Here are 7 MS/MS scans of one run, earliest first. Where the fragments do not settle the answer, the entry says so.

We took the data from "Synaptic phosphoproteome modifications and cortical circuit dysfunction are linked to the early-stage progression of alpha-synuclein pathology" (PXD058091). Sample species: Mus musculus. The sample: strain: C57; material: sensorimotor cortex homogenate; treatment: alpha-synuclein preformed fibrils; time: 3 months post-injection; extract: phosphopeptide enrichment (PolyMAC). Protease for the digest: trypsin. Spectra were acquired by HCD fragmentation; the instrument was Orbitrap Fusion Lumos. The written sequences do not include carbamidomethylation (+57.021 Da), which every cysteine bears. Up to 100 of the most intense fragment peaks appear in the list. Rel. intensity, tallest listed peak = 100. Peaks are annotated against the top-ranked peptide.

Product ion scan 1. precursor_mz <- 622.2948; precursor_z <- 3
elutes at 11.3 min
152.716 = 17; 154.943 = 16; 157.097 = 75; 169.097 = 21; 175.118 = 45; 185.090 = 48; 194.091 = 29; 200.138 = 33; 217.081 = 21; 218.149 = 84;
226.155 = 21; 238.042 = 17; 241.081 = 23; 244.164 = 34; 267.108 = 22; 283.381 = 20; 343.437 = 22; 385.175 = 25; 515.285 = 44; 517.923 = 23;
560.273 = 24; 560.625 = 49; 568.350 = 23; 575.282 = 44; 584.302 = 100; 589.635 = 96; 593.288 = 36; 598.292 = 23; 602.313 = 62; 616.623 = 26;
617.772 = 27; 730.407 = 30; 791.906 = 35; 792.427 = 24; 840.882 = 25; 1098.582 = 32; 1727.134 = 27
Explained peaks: 218.149 = y2 | 515.285 = y5 | 602.313 = y6 | 730.407 = y7 | 1098.582 = y11 | 840.882 = y16^2 | 185.090 = b2 | 200.138 = y2-18 | 584.302 = y6-18 | 791.906 = y16-98^2 | 157.097 = a2 | 589.635 = precursor-98^3 | 616.623 = precursor-17^3 | 169.097 = internal PA | 217.081 = internal SE
Top candidate: SPSEAKS(+79.97)PAEAKSPAEAK [fairly high]

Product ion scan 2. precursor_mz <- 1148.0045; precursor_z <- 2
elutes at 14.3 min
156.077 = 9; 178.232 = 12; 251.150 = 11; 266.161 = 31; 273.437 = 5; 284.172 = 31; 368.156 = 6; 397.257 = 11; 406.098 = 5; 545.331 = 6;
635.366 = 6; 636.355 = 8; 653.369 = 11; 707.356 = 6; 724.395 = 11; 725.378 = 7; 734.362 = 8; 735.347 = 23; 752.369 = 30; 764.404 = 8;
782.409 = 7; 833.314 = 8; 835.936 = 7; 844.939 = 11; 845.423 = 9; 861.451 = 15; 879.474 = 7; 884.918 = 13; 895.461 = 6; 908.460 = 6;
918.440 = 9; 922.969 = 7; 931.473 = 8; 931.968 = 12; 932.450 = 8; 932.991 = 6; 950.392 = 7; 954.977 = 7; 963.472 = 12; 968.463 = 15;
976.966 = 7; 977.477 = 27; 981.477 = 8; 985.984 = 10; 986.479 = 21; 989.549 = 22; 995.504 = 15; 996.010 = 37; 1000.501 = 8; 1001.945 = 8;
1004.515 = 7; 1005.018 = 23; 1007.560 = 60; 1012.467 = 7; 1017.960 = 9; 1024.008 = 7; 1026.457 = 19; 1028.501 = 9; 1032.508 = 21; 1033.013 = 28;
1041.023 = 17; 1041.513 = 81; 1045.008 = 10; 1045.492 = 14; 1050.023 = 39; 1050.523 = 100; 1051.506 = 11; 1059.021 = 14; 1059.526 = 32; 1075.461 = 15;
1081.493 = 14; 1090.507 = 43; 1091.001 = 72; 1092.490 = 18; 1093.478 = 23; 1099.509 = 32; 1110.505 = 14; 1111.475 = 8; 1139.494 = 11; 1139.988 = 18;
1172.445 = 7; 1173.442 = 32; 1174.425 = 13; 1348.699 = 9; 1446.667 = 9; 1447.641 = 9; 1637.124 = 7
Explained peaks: 284.172 = y2 | 397.257 = y3 | 653.369 = y5 | 782.409 = y6 | 1007.560 = y8 | 266.161 = y2-18 | 636.355 = y5-17 | 764.404 = y6-18 | 989.549 = y8-18 | 884.918 = y14-17^2 | 1075.461 = y17-17^2 | 752.369 = b7-98 | 833.314 = b7-17 | 1139.494 = precursor-17^2 | 1139.988 = precursor-17^2 iso1
Top candidate: QEAT(+79.97)PRSPCT(+79.97)PKEQQLHK [low] or QEATPRS(+79.97)PCT(+79.97)PKEQQLHK [low]
The fragments leave the site open.

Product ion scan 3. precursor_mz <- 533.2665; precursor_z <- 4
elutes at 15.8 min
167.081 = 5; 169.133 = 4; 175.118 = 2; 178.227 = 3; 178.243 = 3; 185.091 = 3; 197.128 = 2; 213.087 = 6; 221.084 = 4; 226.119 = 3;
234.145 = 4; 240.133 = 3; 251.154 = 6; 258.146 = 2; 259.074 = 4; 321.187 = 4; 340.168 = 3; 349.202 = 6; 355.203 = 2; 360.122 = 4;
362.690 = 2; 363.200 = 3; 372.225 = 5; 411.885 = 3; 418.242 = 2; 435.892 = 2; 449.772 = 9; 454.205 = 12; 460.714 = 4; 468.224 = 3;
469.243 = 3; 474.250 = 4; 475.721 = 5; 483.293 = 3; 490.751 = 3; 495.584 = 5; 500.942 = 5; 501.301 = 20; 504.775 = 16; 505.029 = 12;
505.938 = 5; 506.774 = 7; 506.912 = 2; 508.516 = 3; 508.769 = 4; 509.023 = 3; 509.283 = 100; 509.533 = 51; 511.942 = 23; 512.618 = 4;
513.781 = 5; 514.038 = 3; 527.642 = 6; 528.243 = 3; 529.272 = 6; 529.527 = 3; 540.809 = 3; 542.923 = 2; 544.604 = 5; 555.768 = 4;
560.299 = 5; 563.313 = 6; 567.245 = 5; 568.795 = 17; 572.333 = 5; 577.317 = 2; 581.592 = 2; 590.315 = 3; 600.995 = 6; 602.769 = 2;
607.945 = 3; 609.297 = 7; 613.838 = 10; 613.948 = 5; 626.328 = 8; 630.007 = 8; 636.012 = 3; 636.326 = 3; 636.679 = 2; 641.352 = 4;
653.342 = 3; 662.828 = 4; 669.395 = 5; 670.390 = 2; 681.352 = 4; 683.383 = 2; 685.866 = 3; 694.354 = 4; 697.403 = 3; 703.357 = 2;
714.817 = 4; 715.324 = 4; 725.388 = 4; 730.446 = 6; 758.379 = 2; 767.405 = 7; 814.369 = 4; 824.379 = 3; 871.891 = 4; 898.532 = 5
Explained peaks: 372.225 = y3 | 572.333 = y5 | 669.395 = y6 | 563.313 = y10^2 | 613.838 = y11^2 | 685.866 = y13^2 | 767.405 = y14^2 | 511.942 = y14^3 | 567.245 = b11^2 | 602.769 = b12^2 | 258.146 = y2-17 | 355.203 = y3-17 | 758.379 = y14-18^2 | 814.369 = b16-18^2
Top candidate: AHHHGGYGSTQAEKPSLPQK [fairly high]

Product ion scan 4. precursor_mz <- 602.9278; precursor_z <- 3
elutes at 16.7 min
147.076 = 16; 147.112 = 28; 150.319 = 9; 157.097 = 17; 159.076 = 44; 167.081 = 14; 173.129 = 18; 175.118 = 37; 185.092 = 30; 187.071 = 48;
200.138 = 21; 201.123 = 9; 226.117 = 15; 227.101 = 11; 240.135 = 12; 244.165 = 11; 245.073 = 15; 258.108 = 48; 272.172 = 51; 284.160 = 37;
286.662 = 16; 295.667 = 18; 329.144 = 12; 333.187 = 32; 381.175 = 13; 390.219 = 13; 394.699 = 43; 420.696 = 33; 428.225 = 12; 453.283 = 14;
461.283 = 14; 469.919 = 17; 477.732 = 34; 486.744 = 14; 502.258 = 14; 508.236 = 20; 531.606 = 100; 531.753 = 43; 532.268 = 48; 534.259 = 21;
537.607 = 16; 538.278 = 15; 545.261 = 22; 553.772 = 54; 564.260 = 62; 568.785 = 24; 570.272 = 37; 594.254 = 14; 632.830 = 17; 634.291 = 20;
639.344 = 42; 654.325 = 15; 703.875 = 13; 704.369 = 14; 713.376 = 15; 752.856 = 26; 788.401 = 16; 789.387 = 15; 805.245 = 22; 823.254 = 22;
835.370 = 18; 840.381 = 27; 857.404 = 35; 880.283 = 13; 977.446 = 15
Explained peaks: 175.118 = y1 | 333.187 = y3 | 461.283 = y4 | 295.667 = y5^2 | 187.071 = b2 | 258.108 = b3 | 329.144 = b4 | 286.662 = y5-18^2 | 394.699 = y7-98^2 | 486.744 = y9-98^2 | 639.344 = b7-98 | 159.076 = a2 | 570.272 = precursor-98^3
Top candidate: GEAAKLS(+79.97)PSS(+79.97)EEKASR [fairly high] or GEAAKLS(+79.97)PS(+79.97)SEEKASR [very low]
The fragments leave the site open.

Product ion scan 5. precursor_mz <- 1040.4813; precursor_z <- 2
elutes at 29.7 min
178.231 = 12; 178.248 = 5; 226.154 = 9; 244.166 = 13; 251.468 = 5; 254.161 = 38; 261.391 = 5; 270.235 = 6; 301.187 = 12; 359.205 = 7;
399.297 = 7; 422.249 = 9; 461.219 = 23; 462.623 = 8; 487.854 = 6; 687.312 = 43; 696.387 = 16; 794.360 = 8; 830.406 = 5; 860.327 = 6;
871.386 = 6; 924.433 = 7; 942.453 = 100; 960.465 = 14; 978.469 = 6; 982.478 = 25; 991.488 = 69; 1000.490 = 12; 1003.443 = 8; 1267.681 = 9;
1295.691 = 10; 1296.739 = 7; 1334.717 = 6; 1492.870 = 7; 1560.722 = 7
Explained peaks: 244.166 = y2 | 301.187 = y3 | 461.219 = y4 | 687.312 = y6 | 1003.443 = y9 | 1560.722 = y15 | 830.406 = y16^2 | 254.161 = b2 | 226.154 = y2-18 | 422.249 = b4-98 | 991.488 = precursor-98^2
Top candidate: RPS(+79.97)VTQGTGLSTQPECGPK [medium] or RPSVT(+79.97)QGTGLSTQPECGPK [very low] or RPSVTQGT(+79.97)GLSTQPECGPK [very low]
The fragments leave the site open.

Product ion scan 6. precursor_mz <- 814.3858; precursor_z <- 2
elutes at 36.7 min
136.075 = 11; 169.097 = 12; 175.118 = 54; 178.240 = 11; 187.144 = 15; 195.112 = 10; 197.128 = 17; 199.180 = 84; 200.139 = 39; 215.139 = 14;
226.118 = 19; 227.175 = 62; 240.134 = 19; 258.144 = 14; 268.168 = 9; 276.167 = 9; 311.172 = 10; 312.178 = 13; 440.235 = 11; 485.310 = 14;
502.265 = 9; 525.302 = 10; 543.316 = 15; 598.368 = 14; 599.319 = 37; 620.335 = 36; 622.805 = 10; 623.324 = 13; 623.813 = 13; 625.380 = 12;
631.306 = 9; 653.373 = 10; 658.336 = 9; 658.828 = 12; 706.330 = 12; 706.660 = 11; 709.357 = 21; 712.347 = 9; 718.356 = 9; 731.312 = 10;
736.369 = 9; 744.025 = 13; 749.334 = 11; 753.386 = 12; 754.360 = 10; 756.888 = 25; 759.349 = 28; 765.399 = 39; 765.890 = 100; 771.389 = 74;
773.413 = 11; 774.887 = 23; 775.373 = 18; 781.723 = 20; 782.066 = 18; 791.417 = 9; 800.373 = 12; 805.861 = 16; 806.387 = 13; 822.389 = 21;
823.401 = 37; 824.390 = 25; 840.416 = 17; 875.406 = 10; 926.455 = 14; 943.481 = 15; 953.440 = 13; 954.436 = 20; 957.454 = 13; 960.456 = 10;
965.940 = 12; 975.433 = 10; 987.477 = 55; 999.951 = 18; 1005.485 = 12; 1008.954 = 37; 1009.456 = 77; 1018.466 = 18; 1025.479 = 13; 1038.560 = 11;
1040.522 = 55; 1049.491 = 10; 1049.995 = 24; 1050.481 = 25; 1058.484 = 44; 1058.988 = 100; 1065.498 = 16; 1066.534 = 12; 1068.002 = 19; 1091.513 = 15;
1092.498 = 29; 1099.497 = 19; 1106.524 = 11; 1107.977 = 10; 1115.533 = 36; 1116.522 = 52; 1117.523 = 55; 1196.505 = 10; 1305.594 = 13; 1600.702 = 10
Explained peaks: 175.118 = y1 | 312.178 = y2 | 440.235 = y3 | 771.389 = y6 | 215.139 = b2 | 543.316 = b5 | 954.436 = b8 | 753.386 = y6-18 | 754.360 = y6-17 | 840.416 = y7-98 | 987.477 = y8-98 | 1116.522 = y9-98 | 622.805 = y10-98^2 | 658.336 = y11-98^2 | 749.334 = y12-17^2 | 197.128 = b2-18 | 268.168 = b3-18 | 525.302 = b5-18 | 943.481 = b9-98 | 187.144 = a2 | 765.399 = precursor-98^2 | 805.861 = precursor-17^2 | 1117.523 = y9-98 iso1
Top candidate: ITAKEFS(+79.97)PSFQHR [high]

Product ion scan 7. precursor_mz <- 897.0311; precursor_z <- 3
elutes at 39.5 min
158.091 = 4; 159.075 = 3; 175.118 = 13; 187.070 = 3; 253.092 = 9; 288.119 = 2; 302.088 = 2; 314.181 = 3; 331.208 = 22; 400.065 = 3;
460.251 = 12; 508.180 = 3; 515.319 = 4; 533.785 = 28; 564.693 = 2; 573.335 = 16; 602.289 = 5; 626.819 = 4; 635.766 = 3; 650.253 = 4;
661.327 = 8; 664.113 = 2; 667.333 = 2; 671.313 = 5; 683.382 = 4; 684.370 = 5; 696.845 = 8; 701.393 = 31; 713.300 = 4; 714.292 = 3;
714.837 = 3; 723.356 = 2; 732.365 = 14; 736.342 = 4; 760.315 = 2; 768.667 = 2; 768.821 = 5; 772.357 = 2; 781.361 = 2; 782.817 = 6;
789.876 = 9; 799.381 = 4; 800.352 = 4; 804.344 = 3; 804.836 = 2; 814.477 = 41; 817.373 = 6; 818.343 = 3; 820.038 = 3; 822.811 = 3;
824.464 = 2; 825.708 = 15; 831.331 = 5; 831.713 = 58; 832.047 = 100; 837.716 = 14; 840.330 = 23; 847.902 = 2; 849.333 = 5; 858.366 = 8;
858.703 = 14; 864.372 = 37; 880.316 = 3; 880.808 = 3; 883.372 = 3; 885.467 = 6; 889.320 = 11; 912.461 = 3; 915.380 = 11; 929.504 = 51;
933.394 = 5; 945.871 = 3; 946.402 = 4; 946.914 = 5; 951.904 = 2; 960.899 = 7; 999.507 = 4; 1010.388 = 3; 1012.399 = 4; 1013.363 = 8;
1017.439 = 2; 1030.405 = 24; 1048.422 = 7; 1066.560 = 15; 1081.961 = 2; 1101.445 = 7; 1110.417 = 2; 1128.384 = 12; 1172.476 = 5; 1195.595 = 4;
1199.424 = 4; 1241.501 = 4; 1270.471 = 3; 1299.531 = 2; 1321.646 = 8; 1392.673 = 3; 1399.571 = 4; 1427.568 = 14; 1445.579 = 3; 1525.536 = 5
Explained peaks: 175.118 = y1 | 331.208 = y3 | 460.251 = y4 | 573.335 = y5 | 701.393 = y6 | 814.477 = y7 | 929.504 = y8 | 1066.560 = y9 | 533.785 = y9^2 | 1195.595 = y10 | 626.819 = y11^2 | 781.361 = y14^2 | 960.899 = y17^2 | 159.075 = b2 | 288.119 = b3 | 602.289 = b6 | 1013.363 = b9 | 1128.384 = b10 | 564.693 = b10^2 | 1199.424 = b11 | 1270.471 = b12 | 158.091 = y1-17 | 314.181 = y3-17 | 683.382 = y6-18 | 684.370 = y6-17 | 1321.646 = y12-98 | 661.327 = y12-98^2 | 1392.673 = y13-98 | 696.845 = y13-98^2 | 732.365 = y14-98^2 | 772.357 = y14-18^2 | 789.876 = y15-98^2 | 951.904 = y17-18^2 | 671.313 = b7-98 | 800.352 = b8-98 | 880.316 = b8-18 | 915.380 = b9-98 | 1030.405 = b10-98 | 1101.445 = b11-98 | 1172.476 = b12-98 | 1525.536 = b15-98 | 889.320 = b17-98^2 | 945.871 = b18-98^2 | 864.372 = precursor-98^3 | 187.070 = internal GE | 253.092 = internal HD
Top candidate: TGESARS(+79.97)EDDAAS(+79.97)GEHDIQIEGVR [medium] or TGES(+79.97)ARSEDDAAS(+79.97)GEHDIQIEGVR [very low]
The fragments leave the site open.